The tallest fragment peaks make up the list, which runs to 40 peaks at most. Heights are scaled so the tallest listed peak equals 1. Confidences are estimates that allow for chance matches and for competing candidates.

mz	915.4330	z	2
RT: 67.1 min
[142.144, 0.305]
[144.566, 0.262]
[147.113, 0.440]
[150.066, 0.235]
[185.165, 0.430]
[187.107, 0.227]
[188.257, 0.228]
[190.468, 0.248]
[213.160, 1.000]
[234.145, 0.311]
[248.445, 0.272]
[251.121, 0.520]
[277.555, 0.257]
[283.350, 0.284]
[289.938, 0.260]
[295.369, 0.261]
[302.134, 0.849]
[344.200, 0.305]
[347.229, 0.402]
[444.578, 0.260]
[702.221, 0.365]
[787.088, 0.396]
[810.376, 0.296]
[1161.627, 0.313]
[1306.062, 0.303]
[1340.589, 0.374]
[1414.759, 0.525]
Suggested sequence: LVMFTSQEC(cam)HYSISK
P(correct): 90%
Mods: carbamidomethylation on C9
Molecular formula: C80H124N20O25S2
Explained intensity: 29%
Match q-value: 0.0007
Protein match: Glutamate decarboxylase like 1 (LOC127367357, A0A8C4ETV1)
Location: 201-215
Protein's organism: Dicentrarchus labrax
Precursor neutral mass: 1828.851 Da
Peak identities: 147.113 [y1], 185.165 [a2], 213.160 [b2], 234.145 [y2], 344.200 [b3], 347.229 [y3]

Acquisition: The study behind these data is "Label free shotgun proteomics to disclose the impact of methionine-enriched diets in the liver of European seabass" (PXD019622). The sample material stems from Dicentrarchus labrax. Proteins were proteolysed with trypsin. MS used: Q Exactive.